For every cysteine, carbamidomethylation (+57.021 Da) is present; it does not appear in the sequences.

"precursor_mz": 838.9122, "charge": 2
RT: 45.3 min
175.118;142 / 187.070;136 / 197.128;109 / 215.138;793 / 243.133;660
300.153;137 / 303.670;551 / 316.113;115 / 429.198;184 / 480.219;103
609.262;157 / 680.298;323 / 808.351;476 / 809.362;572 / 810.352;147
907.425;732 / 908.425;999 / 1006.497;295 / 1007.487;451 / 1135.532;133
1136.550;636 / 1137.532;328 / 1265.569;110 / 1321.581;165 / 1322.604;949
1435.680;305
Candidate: EILGEEVVQAEM(ox)SAR (confidence 0.99)
Modifications: oxidation on M12
Molecular formula: C69H117N19O27S
Precursor mass error: +0.7 ppm
Bond coverage: 9 of 14
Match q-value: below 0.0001
Order not shown by the fragments: E1-I2, L3-E5, M12-A14
Annotation: 175.118 [y(1)] | 480.219 [y(4)] | 609.262 [y(5)] | 680.298 [y(6)] | 808.351 [y(7)] | 907.425 [y(8)] | 1006.497 [y(9)] | 1135.532 [y(10)] | 243.133 [b(2)] | 215.138 [a(2)] | 187.070 [int. GE] | 300.153 [int. LGE] | 316.113 [int. GEE] | 429.198 [int. LGEE]

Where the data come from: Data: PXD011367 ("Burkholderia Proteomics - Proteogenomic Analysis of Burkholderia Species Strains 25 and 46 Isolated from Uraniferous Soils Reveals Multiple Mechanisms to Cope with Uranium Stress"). The specimen is from Burkholderia sp. H5.7(2011). Conditions of this sample: strain: SRS-46; genome: SAMN08567954; material: cells; treatment: uranyl nitrate; dose: 1000 µM uranium; time: 1 day; medium: 4 M medium with 0.04% yeast extract. Digestion enzyme: trypsin. What were the spectra measured on? Q Exactive.